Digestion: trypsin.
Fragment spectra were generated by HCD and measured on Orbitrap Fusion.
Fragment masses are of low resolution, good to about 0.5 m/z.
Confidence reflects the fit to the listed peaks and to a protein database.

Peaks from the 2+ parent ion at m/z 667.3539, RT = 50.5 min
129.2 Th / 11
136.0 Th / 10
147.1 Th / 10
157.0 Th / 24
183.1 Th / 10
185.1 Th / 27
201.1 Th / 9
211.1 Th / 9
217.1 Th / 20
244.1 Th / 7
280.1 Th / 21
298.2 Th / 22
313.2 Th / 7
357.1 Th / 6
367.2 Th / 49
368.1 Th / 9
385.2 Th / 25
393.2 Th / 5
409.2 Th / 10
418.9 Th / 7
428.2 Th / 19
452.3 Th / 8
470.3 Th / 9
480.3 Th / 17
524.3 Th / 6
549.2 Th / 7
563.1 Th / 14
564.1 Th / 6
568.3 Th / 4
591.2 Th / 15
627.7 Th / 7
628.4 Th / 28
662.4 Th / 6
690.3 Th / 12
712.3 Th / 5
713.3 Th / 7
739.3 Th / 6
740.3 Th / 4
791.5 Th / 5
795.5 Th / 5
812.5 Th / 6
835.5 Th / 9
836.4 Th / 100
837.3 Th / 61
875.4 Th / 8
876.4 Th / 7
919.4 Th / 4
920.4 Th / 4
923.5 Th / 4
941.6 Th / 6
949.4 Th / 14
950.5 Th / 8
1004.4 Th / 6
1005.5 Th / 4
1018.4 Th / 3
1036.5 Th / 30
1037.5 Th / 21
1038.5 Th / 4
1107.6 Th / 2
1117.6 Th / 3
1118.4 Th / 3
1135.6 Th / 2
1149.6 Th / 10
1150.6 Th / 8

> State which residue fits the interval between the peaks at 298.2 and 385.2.
A gap of 87.0 fits serine (S), residue mass 87.0.

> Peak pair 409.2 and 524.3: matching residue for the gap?
The observed gap, 115.1, agrees with the residue mass of aspartate (D), 115.0.

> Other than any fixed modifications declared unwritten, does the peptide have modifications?
No reportable modification.

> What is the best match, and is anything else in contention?
SPLSIPNTDYVK
Posterior probability: 0.99

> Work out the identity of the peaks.
y7+	836.4
y7+ isotope	837.3
b4-H2O+	367.2
y9+	1036.5
b2+	185.1
b4+	385.2
a2+	157.0
b3+	298.2
b3-H2O+	280.1
y9+ isotope	1037.5
b5-H2O+	480.3
y8+	949.4
y1-H2O+	129.2
imm Y	136.0
y10+	1149.6
y3+	409.2
y1+	147.1
b4-H2O+ isotope	368.1
a5+	470.3
y8+ isotope	950.5
y10+ isotope	1150.6
y7++	418.9
y4+	524.3
y6+	739.3
a4+	357.1